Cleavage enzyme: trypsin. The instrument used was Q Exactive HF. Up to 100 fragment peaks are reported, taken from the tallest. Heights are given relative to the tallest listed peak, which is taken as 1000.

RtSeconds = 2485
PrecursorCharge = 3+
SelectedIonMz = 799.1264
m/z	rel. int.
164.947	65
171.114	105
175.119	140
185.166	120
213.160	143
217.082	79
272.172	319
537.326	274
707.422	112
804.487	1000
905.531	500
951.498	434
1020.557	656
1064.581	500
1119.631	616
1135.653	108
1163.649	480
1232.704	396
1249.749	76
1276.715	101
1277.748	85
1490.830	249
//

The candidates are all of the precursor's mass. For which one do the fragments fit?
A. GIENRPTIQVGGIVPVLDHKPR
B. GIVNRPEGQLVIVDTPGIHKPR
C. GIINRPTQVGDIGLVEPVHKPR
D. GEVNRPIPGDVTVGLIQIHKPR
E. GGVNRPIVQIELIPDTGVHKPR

B, peptide GIVNRPEGQLVIVDTPGIHKPR. Matched b and y ions per candidate: 4 for A, 14 for B, 4 for C, 3 for D and 7 for E.

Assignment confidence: 99%
What each peak is: b2 (171.11), y1 (175.12), internal IV-CO (185.17), internal IV (213.16), internal DT (217.08), y2 (272.17), y4 (537.33), y6 (707.42), y7 (804.49), y8 (905.53), b9 (951.50), y9 (1020.56), b10 (1064.58), y10 (1119.63), a11 (1135.65), b11 (1163.65), y11 (1232.70), b14 (1490.83)